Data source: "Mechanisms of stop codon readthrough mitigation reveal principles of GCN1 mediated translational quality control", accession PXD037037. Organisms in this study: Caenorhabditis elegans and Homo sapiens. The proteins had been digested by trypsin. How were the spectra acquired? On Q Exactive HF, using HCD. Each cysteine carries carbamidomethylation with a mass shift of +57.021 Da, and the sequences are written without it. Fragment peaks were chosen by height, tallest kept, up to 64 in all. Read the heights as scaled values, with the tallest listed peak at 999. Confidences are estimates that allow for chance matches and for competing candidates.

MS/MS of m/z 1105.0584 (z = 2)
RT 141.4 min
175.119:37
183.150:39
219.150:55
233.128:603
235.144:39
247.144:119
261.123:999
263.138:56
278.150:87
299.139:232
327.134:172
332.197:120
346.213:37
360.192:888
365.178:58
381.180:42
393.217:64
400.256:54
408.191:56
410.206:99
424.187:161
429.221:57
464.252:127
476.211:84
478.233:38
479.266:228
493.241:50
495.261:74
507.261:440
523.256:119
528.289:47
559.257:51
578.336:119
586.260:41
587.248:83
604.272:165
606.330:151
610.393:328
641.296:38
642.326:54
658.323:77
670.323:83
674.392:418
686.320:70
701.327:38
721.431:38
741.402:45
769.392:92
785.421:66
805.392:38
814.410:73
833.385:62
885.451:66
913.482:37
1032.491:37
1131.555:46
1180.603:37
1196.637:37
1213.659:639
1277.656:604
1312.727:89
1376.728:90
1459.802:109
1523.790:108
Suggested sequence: YYPYVFVPSYQQPIAM[Oxidation]VK, 99%
Modifications: oxidation on M16
Molecular formula: C108H153N21O27S
Monoisotopic mass: 2208.0966 Da
Intensity explained: 62%
Source protein: Probable sodium/potassium-transporting ATPase subunit beta-3 (nkb-3, Q9XUY5)
Protein positions: 251-268
Assigned peaks: 299.139 [a2+], 327.134 [b2+], 346.213 [internal VFV], 360.192 [internal PYV], 393.217 [y3+], 400.256 [y4-CH4SO+], 410.206 [internal YVF], 424.187 [b3+], 464.252 [y4+], 476.211 [internal PSYQ], 507.261 [internal PYVF], 523.256 [internal YPYV], 559.257 [a4+], 587.248 [b4+], 604.272 [internal PSYQQ], 606.330 [internal PYVFV], 610.393 [y6-CH4SO+], 658.323 [a5+], 674.392 [y6+], 686.320 [b5+], 701.327 [internal PSYQQP], 785.421 [y7-NH3+], 805.392 [a6+], 833.385 [b6+], 913.482 [y8-NH3+], 1180.603 [y10+], 1213.659 [y11-CH4SO+], 1277.656 [y11+], 1312.727 [y12-CH4SO+], 1376.728 [y12+], 1459.802 [y13-CH4SO+], 1523.790 [y13+]